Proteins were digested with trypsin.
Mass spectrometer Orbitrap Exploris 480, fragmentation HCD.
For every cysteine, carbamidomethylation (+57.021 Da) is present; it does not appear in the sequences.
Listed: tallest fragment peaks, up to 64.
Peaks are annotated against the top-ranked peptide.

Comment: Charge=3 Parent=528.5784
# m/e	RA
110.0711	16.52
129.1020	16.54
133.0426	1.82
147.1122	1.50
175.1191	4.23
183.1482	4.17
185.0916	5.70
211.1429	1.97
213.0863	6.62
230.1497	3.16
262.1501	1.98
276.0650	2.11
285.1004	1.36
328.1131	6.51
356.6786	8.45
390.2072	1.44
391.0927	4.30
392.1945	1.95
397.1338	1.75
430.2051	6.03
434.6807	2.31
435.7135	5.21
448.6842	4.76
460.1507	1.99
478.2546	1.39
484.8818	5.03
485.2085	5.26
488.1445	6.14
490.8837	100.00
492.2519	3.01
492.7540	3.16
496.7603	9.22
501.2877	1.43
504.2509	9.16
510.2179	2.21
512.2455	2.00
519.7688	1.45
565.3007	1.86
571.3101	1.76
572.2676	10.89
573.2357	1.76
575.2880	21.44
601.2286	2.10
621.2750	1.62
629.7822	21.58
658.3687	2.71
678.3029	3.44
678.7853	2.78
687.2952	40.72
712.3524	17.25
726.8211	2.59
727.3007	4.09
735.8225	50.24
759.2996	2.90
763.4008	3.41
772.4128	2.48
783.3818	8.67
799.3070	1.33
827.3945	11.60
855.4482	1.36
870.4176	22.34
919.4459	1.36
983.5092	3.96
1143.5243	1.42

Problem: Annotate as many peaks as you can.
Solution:
| m/z | ion |
|---|---|
| 175.12 | y1 +R |
| 262.15 | y2 +S |
| 390.21 | y3 +Q |
| 504.25 | y4 +N |
| 575.29 | y5 +A |
| 712.35 | y6 +H |
| 356.68 | y6^2+ |
| 783.38 | y7 +A |
| 392.19 | y7^2+ |
| 870.42 | y8 +S |
| 435.71 | y8^2+ |
| 983.51 | y9 +I |
| 492.25 | y9^2+ |
| 1143.52 | y10 +C |
| 572.27 | y10^2+ |
| 629.78 | y11^2+ +D |
| 687.30 | y12^2+ +D |
| 735.82 | y13^2+ +P |
| 490.88 | y13^3+ |
| 211.14 | b2 +IP |
| 601.23 | b5 +DDC |
| 621.28 | y11-17^2+ |
| 678.79 | y12-17^2+ |
| 726.82 | y13-18^2+ |
| 727.30 | y13-17^2+ |
| 183.15 | a2 |
| 573.24 | a5 |
| 185.09 | internal PD-28 |
| 213.09 | internal PD |
| 276.07 | internal DC |
| 328.11 | internal PDD |
| 391.09 | internal DDC |
| 488.14 | internal PDDC |
| 110.07 | Imm-H |
| 133.04 | Imm-C(cam) |
| 492.75 | y9^2+ isotope |

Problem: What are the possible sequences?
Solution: IPDDCISAHANQSR (confident, 99%)